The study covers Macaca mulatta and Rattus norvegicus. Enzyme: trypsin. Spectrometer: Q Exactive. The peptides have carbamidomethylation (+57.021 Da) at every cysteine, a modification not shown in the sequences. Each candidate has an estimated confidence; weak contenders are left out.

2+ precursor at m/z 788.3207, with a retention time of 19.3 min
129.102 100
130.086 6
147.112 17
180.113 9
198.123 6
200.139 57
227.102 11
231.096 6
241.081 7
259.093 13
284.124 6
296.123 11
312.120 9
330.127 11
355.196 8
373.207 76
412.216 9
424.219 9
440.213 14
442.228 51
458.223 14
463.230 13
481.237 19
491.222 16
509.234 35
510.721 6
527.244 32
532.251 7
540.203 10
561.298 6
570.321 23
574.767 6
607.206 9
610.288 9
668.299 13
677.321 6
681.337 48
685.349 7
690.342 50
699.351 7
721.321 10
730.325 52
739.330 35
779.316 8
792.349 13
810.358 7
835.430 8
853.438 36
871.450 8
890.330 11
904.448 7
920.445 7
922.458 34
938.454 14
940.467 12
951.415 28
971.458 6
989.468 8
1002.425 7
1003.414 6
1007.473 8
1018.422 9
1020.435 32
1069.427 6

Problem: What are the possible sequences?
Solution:
* EEAKS(+79.97)PADKS(+79.97)PEK: 99%

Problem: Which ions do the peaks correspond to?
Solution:
129.102	y1-18
373.207	y3
200.139	internal AK
442.228	y4-98
853.438	y8-98
739.330	p-98^2+
527.244	b5-98
1020.435	y9-98
951.415	y8
570.321	y5-98
147.112	y1
458.223	b4
440.213	b4-18
938.454	b9-98
259.093	b2
668.299	y5
890.330	b8-18
227.102	internal PE
330.127	b3
540.203	y4
312.120	b3-18
607.206	b5-18
1018.422	b9-18
412.216	internal PADK
610.288	y11-98^2+
779.316	p-18^2+
355.196	y3-18
685.349	y6-98
810.358	b8-98
241.081	b2-18
130.086	y1-17
510.721	y9-98^2+
284.124	internal PAD
231.096	a2
574.767	y10-98^2+